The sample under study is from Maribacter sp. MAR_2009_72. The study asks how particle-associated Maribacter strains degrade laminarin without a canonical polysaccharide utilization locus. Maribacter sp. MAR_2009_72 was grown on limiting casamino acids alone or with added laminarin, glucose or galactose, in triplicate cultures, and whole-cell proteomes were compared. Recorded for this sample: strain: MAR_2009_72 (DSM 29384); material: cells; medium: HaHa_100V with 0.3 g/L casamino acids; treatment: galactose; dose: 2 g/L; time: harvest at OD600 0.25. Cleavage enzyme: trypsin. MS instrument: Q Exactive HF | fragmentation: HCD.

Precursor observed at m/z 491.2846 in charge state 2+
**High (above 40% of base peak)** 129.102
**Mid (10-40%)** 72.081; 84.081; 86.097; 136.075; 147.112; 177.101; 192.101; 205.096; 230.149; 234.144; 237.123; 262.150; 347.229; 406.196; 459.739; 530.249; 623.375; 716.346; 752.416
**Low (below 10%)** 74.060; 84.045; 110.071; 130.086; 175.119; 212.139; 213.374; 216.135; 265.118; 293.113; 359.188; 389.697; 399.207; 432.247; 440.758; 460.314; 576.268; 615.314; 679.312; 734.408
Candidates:
1. TKEYLLSK (0.99)
Chemical formula: C45H76N10O14
Calculated monoisotopic mass: 980.5542 Da
Share of listed intensity explained: 64%
Bonds covered: 7 of 7
Measured neutral mass: 980.555 Da
Order taken from the database: none
Assignments: {"147.112": "y1 +K", "234.144": "y2 +S", "347.229": "y3 +L", "460.314": "y4 +L", "623.375": "y5 +Y", "752.416": "y6 +E", "440.758": "y7++ +K", "230.149": "b2 +TK", "359.188": "b3 +E", "129.102": "y1-H2O", "130.086": "y1-NH3", "216.135": "y2-H2O", "734.408": "y6-H2O", "432.247": "y7-NH3++", "212.139": "b2-H2O", "74.060": "a1", "406.196": "int EYL", "84.045": "imm E-H2O", "84.081": "imm K-NH3", "86.097": "imm L/I", "136.075": "imm Y"}